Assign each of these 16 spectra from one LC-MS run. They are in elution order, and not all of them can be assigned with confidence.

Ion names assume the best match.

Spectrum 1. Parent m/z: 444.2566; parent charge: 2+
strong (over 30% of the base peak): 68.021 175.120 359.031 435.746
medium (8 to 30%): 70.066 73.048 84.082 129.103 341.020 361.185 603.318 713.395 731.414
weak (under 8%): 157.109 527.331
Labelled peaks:
175.120	y1 +R
361.185	y3 +GE
603.318	y5 +LE
731.414	y6 +K
527.331	b4
713.395	b6 +GE
157.109	y1-H2O
435.746	prec-NH3++
84.082	K-NH3 immonium
Possible sequences:
1) RKLEGER - high, 99%
Modified residues: none; Molecular formula: C36H66N14O12; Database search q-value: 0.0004; Protein match: Two component system DNA-binding transcriptional dual regulator (phoP, Q88NM1); Organism: Pseudomonas putida; Stretches of unproven order: L3-E4, G5-E6

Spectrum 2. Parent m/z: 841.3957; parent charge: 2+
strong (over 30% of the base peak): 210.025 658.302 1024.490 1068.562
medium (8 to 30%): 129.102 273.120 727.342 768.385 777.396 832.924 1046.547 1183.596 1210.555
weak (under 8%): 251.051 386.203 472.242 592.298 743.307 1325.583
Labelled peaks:
1024.490	y9
1210.555	y11 +GE
1325.583	y12 +D
727.342	y13++ +K
472.242	b4
658.302	b6 +GE
Possible sequences:
1) LDKDGEPLATGYSC(cam)R - fairly high, 90%
Modified residues: carbamidomethylation on C14; Molecular formula: C70H112N20O26S; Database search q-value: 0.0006; Protein match: D-2-hydroxyglutarate dehydrogenase (ydiJ, Q88EH0); Organism: Pseudomonas putida; Stretches of unproven order: L1-D2, G5-E6, P7-R15

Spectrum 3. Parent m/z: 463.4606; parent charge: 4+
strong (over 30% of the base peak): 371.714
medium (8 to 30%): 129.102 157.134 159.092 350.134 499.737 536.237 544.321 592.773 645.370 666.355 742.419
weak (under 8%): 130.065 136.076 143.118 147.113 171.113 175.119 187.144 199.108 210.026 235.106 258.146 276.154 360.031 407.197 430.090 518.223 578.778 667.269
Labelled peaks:
147.113	y1 +K
276.154	y2 +E
407.197	y3 +M
536.237	y4 +E
667.269	y5 +M
499.737	b9++
592.773	b10++ +W
129.102	y1-H2O
258.146	y2-H2O
518.223	y4-H2O
199.108	b2-NH3
159.092	W immonium
Possible sequences:
1) KSDRHATSDWMEMEK - fairly high, 90%
Modified residues: none; Molecular formula: C76H119N23O27S2; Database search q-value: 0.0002; Protein match: Peptide chain release factor 3 (prfC, Q88PH8); Organism: Pseudomonas putida; Stretches of unproven order: K1-D9

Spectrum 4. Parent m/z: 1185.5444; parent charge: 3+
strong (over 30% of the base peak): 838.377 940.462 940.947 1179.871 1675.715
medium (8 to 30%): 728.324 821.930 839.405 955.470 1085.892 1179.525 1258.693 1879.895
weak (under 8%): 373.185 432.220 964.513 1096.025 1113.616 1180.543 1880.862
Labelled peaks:
432.220	y4
1675.715	y15
838.377	y15++
373.185	b3 +SER
728.324	b6 +PEE
1879.895	b17
940.462	b17++
1096.025	b20++ +PVD
1179.525	prec-H2O+++
1179.871	prec-NH3+++
Possible sequences:
1) SERPEEPNKPSDAESLLPVDEHVEEGHDAEGR - low, 60%

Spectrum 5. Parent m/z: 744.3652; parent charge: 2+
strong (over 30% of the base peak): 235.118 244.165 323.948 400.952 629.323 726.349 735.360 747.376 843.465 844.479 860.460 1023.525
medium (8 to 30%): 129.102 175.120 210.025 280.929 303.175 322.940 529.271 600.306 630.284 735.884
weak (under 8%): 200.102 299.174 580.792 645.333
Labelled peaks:
175.120	y1 +R
303.175	y2 +Q
529.271	y4 +PE
600.306	y5 +A
747.376	y6 +F
860.460	y7 +I
1023.525	y8 +Y
580.792	y9++ +H
629.323	y10++ +P
735.360	prec-H2O++
235.118	internal PH
Possible sequences:
1) ETPHYIFAPEQR - high, 99%
Modified residues: none; Molecular formula: C68H98N18O20; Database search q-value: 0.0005; Protein match: Glucose-6-phosphate 1-dehydrogenase (zwfA, Q88P31); Organism: Pseudomonas putida; Stretches of unproven order: E1-T2, P9-E10

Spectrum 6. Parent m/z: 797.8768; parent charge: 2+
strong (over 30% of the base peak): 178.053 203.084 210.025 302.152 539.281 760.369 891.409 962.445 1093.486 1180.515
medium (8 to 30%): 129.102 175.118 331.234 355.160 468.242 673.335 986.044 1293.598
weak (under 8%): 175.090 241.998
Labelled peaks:
175.118	y1 +R
673.335	y6
760.369	y7 +S
891.409	y8 +M
962.445	y9 +A
1093.486	y10 +M
1180.515	y11 +S
1293.598	y12 +L
203.084	b2 +MA
302.152	b3 +V
175.090	a2
Possible sequences:
1) MAVLSMAMSGQNAQR - high, 99%
Modified residues: none; Molecular formula: C63H111N21O21S3; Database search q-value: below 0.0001; Protein match: Aspartate carbamoyltransferase catalytic subunit (pyrB, Q88D30); Organism: Pseudomonas putida; Stretches of unproven order: M1-A2, G10-Q14

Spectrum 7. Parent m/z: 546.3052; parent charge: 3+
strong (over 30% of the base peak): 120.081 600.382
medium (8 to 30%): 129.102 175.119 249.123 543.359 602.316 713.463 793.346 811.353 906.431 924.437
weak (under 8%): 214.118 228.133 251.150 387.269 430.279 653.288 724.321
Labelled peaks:
175.119	y1 +R
387.269	y3 +VI
543.359	y5 +GV
600.382	y6 +G
713.463	y7 +I
251.150	b2 +LH
653.288	b6
724.321	b7 +A
811.353	b8 +S
924.437	b9 +L
793.346	b8-H2O
906.431	b9-H2O
214.118	internal GGV
228.133	internal IGG
Possible sequences:
1) LHASEDASLIGGVVIR - high, 99%
Modified residues: none; Molecular formula: C71H121N21O23; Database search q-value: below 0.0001; Protein match: ATP synthase subunit delta (atpH, Q88BX1); Organism: Pseudomonas putida; Stretches of unproven order: L1-H2, A3-D6, G12-V13, V14-I15

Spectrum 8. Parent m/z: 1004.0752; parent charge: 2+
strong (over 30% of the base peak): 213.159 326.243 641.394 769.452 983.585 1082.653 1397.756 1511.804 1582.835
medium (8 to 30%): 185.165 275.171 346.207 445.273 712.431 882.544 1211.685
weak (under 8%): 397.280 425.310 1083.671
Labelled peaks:
275.171	y3 +GAK
346.207	y4 +A
445.273	y5 +V
641.394	y7 +PV
712.431	y8 +A
769.452	y9 +G
882.544	y10 +I
983.585	y11 +T
1082.653	y12 +V
1211.685	y13 +E
1397.756	y15 +GE
1511.804	y16 +N
1582.835	y17 +A
213.159	b2 +VL
326.243	b3 +L
425.310	b4 +V
185.165	a2
397.280	internal LLVA
Possible sequences:
1) VLLVANGEEVTIGAPVVAGAK - high, 99%
Modified residues: none; Molecular formula: C90H155N23O28; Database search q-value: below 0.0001; Protein match: Large ribosomal subunit protein bL21 (rplU, Q88Q10); Organism: Pseudomonas putida; Stretches of unproven order: V1-L2, G7-E8, P15-V16, G19-K21

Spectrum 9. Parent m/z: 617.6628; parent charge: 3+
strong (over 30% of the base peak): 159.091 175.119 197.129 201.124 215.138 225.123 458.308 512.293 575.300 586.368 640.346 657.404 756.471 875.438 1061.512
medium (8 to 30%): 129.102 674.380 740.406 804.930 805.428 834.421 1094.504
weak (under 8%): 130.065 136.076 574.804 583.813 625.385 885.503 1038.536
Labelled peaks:
175.119	y1 +R
512.293	y4 +SHI
625.385	y5 +I
1038.536	y8 +EFH
583.813	y9++ +Q
640.346	y10++ +L
740.406	y12++ +SL
804.930	y13++ +E
574.804	y9-H2O++
575.300	y9-NH3++
225.123	b2-H2O
215.138	a2
201.124	internal SL
805.428	y13++ iso1
Possible sequences:
1) ELESLLQEFHISHIR - high, 99%
Modified residues: none; Molecular formula: C83H131N23O25; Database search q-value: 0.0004; Protein match: Lipopolysaccharide export system ATP-binding protein LptB (lptB, Q88P99); Organism: Pseudomonas putida; Stretches of unproven order: E1-L2, S4-L5, E8-H10, S12-I14
Probable co-eluting peptide: KAVFEVC(cam)MEVAQAIVR (3+, m/z 617.33): y4 458.308, y5 586.368, y6 657.404, y7 756.471, b7 834.421, b9 1094.504

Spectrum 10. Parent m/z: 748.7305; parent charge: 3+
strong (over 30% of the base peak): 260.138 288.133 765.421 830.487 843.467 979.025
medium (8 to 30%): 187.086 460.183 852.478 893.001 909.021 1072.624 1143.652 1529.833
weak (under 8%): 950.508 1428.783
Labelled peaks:
830.487	y7
1072.624	y9 +NK
1143.652	y10 +A
1428.783	y13 +GDL
1529.833	y14 +T
765.421	y14++
843.467	y16++ +GV
893.001	y17++ +V
950.508	y18++ +D
979.025	y19++ +G
288.133	b2 +TW
460.183	b4 +GD
260.138	a2
Possible sequences:
1) TWGDVGVTGDLANKPIQLFGR - fairly high, 90%
Modified residues: none; Molecular formula: C101H158N28O30; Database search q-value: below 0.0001; Protein match: Phosphate-binding protein (PP_5329, Q88C54); Organism: Pseudomonas putida; Stretches of unproven order: T1-W2, G6-V7, G9-L11, N13-K14, P15-R21

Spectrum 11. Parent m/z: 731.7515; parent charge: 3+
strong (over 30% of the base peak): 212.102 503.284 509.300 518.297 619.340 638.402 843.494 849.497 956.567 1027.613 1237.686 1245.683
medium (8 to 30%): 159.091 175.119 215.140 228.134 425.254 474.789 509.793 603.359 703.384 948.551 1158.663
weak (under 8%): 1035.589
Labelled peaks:
175.119	y1 +R
843.494	y7
956.567	y8 +L
1027.613	y9 +A
1237.686	b12
Possible sequences:
1) M(ox)ISLPIDAVLPALRQALAER - low, 55%

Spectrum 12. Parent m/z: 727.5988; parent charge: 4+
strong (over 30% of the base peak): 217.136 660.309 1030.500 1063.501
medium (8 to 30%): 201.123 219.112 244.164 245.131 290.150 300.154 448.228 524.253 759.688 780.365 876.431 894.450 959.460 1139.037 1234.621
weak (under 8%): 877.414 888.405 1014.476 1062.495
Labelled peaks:
448.228	y3 +WSR
660.309	y5 +PD
888.405	y7 +LD
959.460	y8 +A
1030.500	y9 +A
1139.037	y20++
759.688	y20+++
245.131	b2 +ML
217.136	a2
201.123	internal LS
300.154	internal LAD
Possible sequences:
1) MLADLSPEAYHEAAQHLAALDPDWSR - fairly high, 90%
Modified residues: none; Molecular formula: C128H191N35O41S; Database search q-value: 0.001; Protein match: DNA-3-methyladenine glycosylase II (PP_0705, Q88PZ3); Organism: Pseudomonas putida; Stretches of unproven order: M1-L2, A3-S6, P7-L17, L20-D21, P22-D23, W24-R26

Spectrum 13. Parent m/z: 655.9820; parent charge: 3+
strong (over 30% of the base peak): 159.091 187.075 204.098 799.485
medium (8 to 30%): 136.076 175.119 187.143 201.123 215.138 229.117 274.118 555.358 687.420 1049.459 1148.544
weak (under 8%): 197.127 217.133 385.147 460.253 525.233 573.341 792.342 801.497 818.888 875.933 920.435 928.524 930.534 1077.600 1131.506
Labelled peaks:
204.098	y2 +AN
920.435	b8
1049.459	b9 +E
525.233	b9++
1148.544	b10 +V
187.075	y2-NH3
1131.506	b10-NH3
201.123	internal EV-CO
229.117	internal EV
274.118	internal SW
136.076	Y immonium
159.091	W immonium
Possible sequences:
1) AWKNEYGAEVVESWLAN - fairly high, 90%
Modified residues: none; Molecular formula: C90H128N22O28; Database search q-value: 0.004; Protein match: Transcriptional regulator (PP_0017, Q88RW2); Organism: Pseudomonas putida; Stretches of unproven order: A1-A8, V11-L15, A16-N17

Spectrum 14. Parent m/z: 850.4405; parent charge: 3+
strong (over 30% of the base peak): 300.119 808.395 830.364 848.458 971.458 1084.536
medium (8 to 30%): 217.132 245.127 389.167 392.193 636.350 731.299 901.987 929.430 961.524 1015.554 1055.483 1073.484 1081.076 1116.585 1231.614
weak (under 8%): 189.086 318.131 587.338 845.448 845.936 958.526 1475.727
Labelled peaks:
848.458	y8
961.524	y9 +I
845.448	y15++
901.987	y16++ +L
958.526	y17++ +L
1015.554	y18++ +N
1081.076	y19++ +M
1116.585	y20++ +A
1231.614	y22++ +TE
189.086	b2 +ST
318.131	b3 +E
389.167	b4 +A
300.119	b3-H2O
971.458	b9-NH3
Possible sequences:
1) STEAMNLLQQESQKIGSVMDVIK - fairly high, 90%
Modified residues: none; Molecular formula: C107H185N29O38S2; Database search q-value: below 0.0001; Protein match: Methyl-accepting chemotaxis protein McpS (mcpS, Q88E10); Organism: Pseudomonas putida; Stretches of unproven order: Q9-K14, G16-K23

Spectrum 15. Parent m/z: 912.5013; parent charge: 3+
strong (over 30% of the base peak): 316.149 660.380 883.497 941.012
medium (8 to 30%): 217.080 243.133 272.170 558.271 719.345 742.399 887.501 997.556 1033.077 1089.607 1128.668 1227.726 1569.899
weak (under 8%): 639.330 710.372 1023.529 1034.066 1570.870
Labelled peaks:
272.170	y2 +PR
660.380	y5 +PKY
887.501	y7 +NL
1128.668	y9 +QL
1227.726	y10 +V
1569.899	y14
883.497	y16++ +PV
941.012	y17++ +D
997.556	y18++ +I
1033.077	y19++ +A
1089.607	y20++ +L
217.080	b2 +TD
316.149	b3 +V
558.271	b5 +LE
742.399	b7 +LA
243.133	internal LE
Possible sequences:
1) TDVLELAIDPVGGDIVQLNLPKYPR - high, 99%
Modified residues: none; Molecular formula: C124H203N31O38; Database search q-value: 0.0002; Protein match: Membrane protein insertase YidC (yidC, P0A140); Organism: Pseudomonas putida; Stretches of unproven order: T1-D2, L4-E5, P10-V11, G12-I15, Q17-L18, N19-L20, P21-Y23, P24-R25

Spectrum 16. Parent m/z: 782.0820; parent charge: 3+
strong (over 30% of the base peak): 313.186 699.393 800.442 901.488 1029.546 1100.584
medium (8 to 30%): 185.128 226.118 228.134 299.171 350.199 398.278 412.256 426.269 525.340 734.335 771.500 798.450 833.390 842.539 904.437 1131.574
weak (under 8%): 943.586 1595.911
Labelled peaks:
699.393	y5
350.199	y5++
800.442	y6 +T
901.488	y7 +T
1029.546	y8 +Q
1100.584	y9 +A
185.128	b2 +AL
734.335	b7
904.437	b9 +VA
1131.574	b11 +LN
226.118	internal PQ
228.134	internal LN
299.171	internal ALN
313.186	internal LAQ
412.256	internal ALNL
Possible sequences:
1) ALGDDYVVALNLAQTTPQWLR - high, 99%
Modified residues: none; Molecular formula: C106H166N28O32; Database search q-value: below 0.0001; Protein match: Protein translocase subunit SecD (secD, Q88PL5); Organism: Pseudomonas putida; Stretches of unproven order: A1-L2, G3-V7, V8-A9, L10-N11, P17-R21

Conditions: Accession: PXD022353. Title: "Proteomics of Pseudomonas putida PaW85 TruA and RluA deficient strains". The biological source of the sample is Pseudomonas putida KT2440. Conditions of this sample: strain: PaW85 (KT2440 isogenic); material: whole cells; genotype: wild type; medium: M9 glucose + casamino acids; time: mid-log phase. Protease used: trypsin. MS/MS acquired on LTQ Orbitrap XL.